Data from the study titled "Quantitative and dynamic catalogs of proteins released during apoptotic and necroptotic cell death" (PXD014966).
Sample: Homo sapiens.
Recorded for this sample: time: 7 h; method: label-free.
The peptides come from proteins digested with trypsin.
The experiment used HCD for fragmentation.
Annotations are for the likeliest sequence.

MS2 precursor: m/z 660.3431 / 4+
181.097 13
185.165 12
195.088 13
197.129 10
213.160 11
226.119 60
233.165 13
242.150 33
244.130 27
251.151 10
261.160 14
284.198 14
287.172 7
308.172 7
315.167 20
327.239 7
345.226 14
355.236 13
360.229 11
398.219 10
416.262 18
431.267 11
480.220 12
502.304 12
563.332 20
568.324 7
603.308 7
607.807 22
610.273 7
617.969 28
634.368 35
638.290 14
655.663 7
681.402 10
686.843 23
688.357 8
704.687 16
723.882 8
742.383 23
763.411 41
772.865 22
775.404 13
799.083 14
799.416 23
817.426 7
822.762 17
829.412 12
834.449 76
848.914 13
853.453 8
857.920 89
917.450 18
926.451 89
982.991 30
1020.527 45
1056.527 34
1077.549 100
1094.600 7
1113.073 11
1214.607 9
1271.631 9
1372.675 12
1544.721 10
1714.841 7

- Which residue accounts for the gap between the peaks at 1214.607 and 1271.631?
  The interval measures 57.024 and matches glycine (G), residue mass 57.021.

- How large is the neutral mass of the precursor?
  (m/z − 1.00728) × 4 = 2637.343 Da.

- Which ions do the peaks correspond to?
  345.23 (y3 +GIR), 416.26 (y4 +A), 563.33 (y5 +F), 634.37 (y6 +A), 763.41 (y7 +E), 834.45 (y8 +A), 1020.53 (y9 +W), 1077.55 (y10 +G), 1214.61 (y11 +H), 607.81 (y11++), 1271.63 (y12 +G), 1372.68 (y13 +T), 686.84 (y13++), 1544.72 (y15 +GD), 772.87 (y15++), 829.41 (y16++ +L), 1714.84 (y17 +G), 857.92 (y17++), 926.45 (y18++ +H), 617.97 (y18+++), 982.99 (y19++ +L), 655.66 (y19+++), 1056.53 (y20++ +F), 704.69 (y20+++), 1113.07 (y21++ +I), 742.38 (y21+++), 775.40 (y22+++ +V), 799.08 (y23+++ +A), 822.76 (y24+++ +A), 244.13 (b3 +ATA), 315.17 (b4 +A), 817.43 (y8-NH3), 848.91 (y17-H2O++), 917.45 (y18-H2O++), 226.12 (b3-H2O), 287.17 (a4), 185.17 (int. VI-CO), 195.09 (int. HG), 213.16 (int. VI), 233.17 (int. IF-CO), 242.15 (int. AAV), 251.15 (int. LH), 261.16 (int. IF), 284.20 (int. AVI), 308.17 (int. LHG), 355.24 (int. AAVI), 360.23 (int. VIF), 398.22 (int. FLH), 431.27 (int. AVIF), 799.42 (y23+++ 13C)

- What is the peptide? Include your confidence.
  ATAAVIFLHGLGDTGHGWAEAFAGIR - 0.99

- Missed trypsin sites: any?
  The peptide contains none.